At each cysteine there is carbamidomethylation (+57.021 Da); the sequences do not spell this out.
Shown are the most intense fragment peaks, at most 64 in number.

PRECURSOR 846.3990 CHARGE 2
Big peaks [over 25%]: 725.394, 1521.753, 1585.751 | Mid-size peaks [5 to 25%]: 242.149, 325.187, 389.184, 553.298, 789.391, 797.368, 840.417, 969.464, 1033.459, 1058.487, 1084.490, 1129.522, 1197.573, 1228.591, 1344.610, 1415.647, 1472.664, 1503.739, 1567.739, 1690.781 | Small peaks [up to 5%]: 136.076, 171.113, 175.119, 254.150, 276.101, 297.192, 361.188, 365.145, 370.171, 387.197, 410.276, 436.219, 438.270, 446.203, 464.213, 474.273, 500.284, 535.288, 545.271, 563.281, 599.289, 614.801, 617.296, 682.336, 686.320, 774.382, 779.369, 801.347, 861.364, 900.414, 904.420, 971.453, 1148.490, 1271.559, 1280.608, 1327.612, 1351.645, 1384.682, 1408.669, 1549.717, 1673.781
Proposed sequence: GSYGVVASAVDSHTGER
Est. probability: 0.99
Alternative assignments: none
Modifications: none | Intensity explained: 18% | Bonds covered: 12 of 16 | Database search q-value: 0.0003 | Measured neutral mass: 1690.783 Da
Labelled peaks:
imm(Y)	136.076
y1	175.119
b4	365.145
a5	436.219
b5-H2O	446.203
b5	464.213
a6	535.288
b6-H2O	545.271
b6	563.281
y5	599.289
y12++	614.801
y6	686.320
y15++	774.382
y7	801.347
y8	900.414
y9	971.453
y10	1058.487
y11	1129.522
y12	1228.591
y14	1384.682

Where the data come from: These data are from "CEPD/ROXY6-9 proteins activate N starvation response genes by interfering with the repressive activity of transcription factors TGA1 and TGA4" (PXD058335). The sample is from Arabidopsis thaliana. enzyme=trypsin. The instrument was Q Exactive HF. Processing: isotope clusters collapsed and converted to charge 1; other peaks left as measured.